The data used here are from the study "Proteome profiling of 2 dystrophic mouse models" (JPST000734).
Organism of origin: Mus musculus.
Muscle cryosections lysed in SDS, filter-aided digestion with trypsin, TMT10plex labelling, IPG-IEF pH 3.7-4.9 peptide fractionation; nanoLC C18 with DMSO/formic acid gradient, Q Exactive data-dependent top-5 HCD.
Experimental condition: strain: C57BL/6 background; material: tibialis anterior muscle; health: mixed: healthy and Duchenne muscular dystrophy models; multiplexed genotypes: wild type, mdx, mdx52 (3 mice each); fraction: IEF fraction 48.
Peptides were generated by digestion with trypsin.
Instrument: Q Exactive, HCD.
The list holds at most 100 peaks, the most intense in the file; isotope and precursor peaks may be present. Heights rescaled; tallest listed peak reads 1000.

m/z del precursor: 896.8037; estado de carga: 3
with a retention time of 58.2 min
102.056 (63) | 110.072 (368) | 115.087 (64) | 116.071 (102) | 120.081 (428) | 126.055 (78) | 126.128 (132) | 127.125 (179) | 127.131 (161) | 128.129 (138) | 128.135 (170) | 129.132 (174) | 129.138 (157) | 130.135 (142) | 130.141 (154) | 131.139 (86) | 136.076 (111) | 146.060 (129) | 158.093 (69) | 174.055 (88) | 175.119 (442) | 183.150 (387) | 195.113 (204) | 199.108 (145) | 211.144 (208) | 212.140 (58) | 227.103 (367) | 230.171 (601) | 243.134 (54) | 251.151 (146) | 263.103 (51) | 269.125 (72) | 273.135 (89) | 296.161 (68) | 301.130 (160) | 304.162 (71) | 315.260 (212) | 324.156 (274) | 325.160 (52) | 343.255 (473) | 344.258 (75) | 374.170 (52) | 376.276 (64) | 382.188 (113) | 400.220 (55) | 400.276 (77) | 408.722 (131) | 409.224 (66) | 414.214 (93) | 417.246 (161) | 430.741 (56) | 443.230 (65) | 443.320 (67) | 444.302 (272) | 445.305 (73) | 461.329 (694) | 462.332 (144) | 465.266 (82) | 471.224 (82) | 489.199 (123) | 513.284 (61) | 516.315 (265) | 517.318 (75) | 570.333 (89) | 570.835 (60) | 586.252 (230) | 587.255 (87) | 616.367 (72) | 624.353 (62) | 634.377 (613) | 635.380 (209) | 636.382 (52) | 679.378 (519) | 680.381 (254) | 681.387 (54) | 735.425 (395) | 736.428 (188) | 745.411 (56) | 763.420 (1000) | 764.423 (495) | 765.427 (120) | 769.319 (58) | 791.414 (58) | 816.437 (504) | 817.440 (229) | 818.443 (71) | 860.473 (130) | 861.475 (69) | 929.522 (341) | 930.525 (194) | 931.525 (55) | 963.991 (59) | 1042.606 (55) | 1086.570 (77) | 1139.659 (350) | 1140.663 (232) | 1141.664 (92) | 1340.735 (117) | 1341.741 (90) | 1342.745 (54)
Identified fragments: y1 +R 175.119; y2 +E 304.162; y3 +L 417.246; y4 +V 516.315; y5 +Y 679.378; y6 +H 816.437; y6^2 408.722; y7 +L 929.522; y7^2 465.266; y8 +I 1042.606; y9 +P 1139.659; y9^2 570.333; y12 +GGS 1340.735; b1 +[+229.1629]-L 343.255; b2 +T 444.302; b3 +W[+3.9949] 634.377; b4 +E 763.420; b5 +P 860.473; b7 +PE 1086.570; y1-NH3 158.093; y3-NH3 400.220; b3-H2O 616.367; b4-H2O 745.411; a1 315.260; a4 735.425; int. PI-CO 183.150; int. PP 195.113; int. EP-CO 199.108; int. PI 211.144; int. EP 227.103; int. LE 243.134; int. LH 251.151; int. FD 263.103; int. HY-CO 273.135; int. HY 301.130; int. EPP 324.156; int. PEF 374.170; int. LHY 414.214; int. PPEF 471.224; int. PEFD 489.199; int. LHYV 513.284; int. PPEFD 586.252; int. PILHY 624.353; E immonium 102.056; H immonium 110.072; F immonium 120.081; Y immonium 136.076; tag ion 230.171; tag reporter 126.128; tag reporter 127.125; tag reporter 127.131; tag reporter 128.129; tag reporter 128.135; tag reporter 129.132; tag reporter 129.138; tag reporter 130.135; tag reporter 130.141; tag reporter 131.139; int. EPP+i 325.160; b1+i 344.258; y6^2+i 409.224; b2+i 445.305; y4+i 517.318; y9^2+i 570.835; int. PPEFD+i 587.255; b3+i 635.380; b3+2i 636.382; y5+i 680.381; y5+2i 681.387; a4+i 736.428; b4+i 764.423; b4+2i 765.427; y6+i 817.440; y6+2i 818.443; b5+i 861.475; y7+i 930.525; y7+2i 931.525; y9+i 1140.663; y9+2i 1141.664; y12+i 1341.741; y12+2i 1342.745
Possible identities: {"[+229.1629]-LTW[+3.9949]EPPEFDGGSPILHYVLER": "very likely"}
Molecular formula: C122[13C]4H187N28[15N]O36
Mass error: +3.5 ppm
Explained intensity: 88%
Backbone bonds with an ion: 16 of 20